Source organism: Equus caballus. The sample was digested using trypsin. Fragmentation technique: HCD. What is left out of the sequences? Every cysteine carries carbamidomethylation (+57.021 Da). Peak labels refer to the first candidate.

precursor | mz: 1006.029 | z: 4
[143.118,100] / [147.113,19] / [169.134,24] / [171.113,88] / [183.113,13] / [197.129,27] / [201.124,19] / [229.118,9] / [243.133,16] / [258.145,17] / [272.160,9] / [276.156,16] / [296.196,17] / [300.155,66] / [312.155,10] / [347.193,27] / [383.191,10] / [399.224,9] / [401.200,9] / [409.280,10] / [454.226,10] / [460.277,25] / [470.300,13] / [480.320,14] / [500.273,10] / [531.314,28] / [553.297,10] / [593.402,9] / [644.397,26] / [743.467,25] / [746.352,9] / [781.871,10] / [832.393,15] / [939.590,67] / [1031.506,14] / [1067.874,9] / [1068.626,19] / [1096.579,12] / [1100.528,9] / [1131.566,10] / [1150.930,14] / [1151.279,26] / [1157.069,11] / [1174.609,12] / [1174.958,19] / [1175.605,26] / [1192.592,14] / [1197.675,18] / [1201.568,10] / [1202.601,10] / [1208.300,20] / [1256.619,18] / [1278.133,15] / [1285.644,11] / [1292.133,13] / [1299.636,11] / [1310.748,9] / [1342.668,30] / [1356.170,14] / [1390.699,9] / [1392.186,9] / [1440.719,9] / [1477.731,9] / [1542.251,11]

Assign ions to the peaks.
y1+ +K (147.113), y2+ +E (276.156), y3+ +A (347.193), y4+ +L (460.277), y5+ +A (531.314), y6+ +L (644.397), y7+ +V (743.467), y9+ +PV (939.590), y9++ (470.300), y10+ +E (1068.626), y11+ +E (1197.675), y12+ +L (1310.748), y30+++ (1096.579), y31+++ +Y (1150.930), y32+++ +A (1174.609), y33+++ +T (1208.300), b2+ +GL (171.113), b3+ +E (300.155), b4+ +V (399.224), b5+ +T (500.273), b12+ (1175.605), b19++ (1031.506), b22++ +PNE (1201.568), b24++ +PV (1299.636), b25++ +L (1356.170), y2-H2O+ (258.145), b6-H2O+ (553.297), a2+ (143.118), a3+ (272.160), internal PV-CO (169.134), internal VT-H2O (183.113), internal PV (197.129), internal VT (201.124), internal EV (229.118), internal LE (243.133), internal PVV (296.196), internal EVTA (401.200), internal PVVL (409.280), internal PVVLA (480.320), internal PVVLAL (593.402)

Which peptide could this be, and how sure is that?
GLEVTAYSPLGSSDRAWRDPNEPVLLEEPVVLALAEK
Assignment confidence: almost certain

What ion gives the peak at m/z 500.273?
m/z 500.273 is labelled b5+, which refers to the first 5 residues (GLEVT), charge 1+.